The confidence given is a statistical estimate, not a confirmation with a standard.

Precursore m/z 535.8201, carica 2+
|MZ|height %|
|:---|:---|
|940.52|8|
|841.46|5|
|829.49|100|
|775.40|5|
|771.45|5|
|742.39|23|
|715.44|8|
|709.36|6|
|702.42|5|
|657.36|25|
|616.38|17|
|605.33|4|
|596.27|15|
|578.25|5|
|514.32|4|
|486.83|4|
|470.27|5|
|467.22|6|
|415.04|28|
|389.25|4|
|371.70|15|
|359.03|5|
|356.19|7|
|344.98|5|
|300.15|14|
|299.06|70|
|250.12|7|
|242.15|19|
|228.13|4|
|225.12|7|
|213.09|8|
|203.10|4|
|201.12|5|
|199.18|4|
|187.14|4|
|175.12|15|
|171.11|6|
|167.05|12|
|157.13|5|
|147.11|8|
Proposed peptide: LQNVNITLR
ID confidence: high
Mods: none
Elemental formula: C46H83N15O14
Error: +1.2 ppm
Bonds covered: 5 of 8
From protein: Prohibitin 1 (PHB1, P35232)
Protein positions: 85-93
Taxon: Homo sapiens
Neutral mass: 1069.626 Da
Termini: one end was not made by the enzyme
Annotation: 175.12: y1 | 225.12: b2-NH3 | 242.15: b2 | 356.19: b3 | 389.25: y3 | 470.27: y8-H2O 2+ | 616.38: y5 | 715.44: y6 | 829.49: y7 | 940.52: y8-NH3

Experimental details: Origin (species): Homo sapiens. Experimental condition: strain: HCT116; material: cells; treatment: doxorubicin and biotin; dose: doxorubicin 1 µM; biotin 50 µM; time: 24 h; medium: McCoy's 5A with dialyzed FBS; extract: streptavidin enrichment of biotinylated proteins. The proteins underwent trypsin digestion. Acquisition instrument: Q Exactive. Fragments with a clear isotope pattern were recalculated as singly charged ions.